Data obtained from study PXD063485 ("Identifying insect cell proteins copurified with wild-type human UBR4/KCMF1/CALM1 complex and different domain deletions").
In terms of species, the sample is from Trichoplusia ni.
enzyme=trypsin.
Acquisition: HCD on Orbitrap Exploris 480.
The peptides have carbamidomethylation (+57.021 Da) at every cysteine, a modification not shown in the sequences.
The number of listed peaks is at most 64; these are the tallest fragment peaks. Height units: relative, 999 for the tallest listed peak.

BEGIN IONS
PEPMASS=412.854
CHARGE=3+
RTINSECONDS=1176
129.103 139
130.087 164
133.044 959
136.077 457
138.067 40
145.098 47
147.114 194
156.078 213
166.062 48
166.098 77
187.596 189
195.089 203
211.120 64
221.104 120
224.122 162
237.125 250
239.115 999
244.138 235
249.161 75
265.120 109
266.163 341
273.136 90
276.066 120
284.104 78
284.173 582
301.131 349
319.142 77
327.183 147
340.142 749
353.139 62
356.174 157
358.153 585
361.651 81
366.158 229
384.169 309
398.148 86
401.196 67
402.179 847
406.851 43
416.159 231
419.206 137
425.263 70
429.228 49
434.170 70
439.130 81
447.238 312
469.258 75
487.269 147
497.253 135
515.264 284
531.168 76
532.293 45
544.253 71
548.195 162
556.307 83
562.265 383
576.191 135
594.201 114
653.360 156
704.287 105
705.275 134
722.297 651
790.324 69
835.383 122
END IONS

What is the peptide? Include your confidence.
HTYICDYHK
How sure: 99%

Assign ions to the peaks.
129.10 -> y1-H2O; 130.09 -> y1-NH3; 133.04 -> Imm-C(cam); 136.08 -> Imm-Y; 147.11 -> y1; 211.12 -> a2; 221.10 -> b2-H2O; 224.12 -> y3++; 237.13 -> TY-CO internal; 239.12 -> b2; 265.12 -> TY internal; 266.16 -> y2-H2O; 273.14 -> YH-CO internal; 276.07 -> CD internal; 284.17 -> y2; 301.13 -> YH internal; 353.14 -> y5-NH3++; 361.65 -> y5++; 384.17 -> b3-H2O; 402.18 -> b3; 406.85 -> precursor-H2O+++; 416.16 -> DYH internal; 429.23 -> y3-H2O; 439.13 -> CDY internal; 447.24 -> y3; 487.27 -> a4; 497.25 -> b4-H2O; 515.26 -> b4; 544.25 -> y4-H2O; 562.27 -> y4; 576.19 -> CDYH internal; 704.29 -> y5-H2O; 705.28 -> y5-NH3; 722.30 -> y5; 790.32 -> b6; 835.38 -> y6

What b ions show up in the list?
b2, b3, b4 and b6.

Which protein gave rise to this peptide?
Histone deacetylase complex subunit SAP30 homolog (LOC113508515, A0A7E5X2H6), residues 68 to 76.

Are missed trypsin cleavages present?
No site was missed.

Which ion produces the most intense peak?
The ion b2 gives the peak at m/z 239.115; it corresponds to the first 2 residues (HT), charge 1+.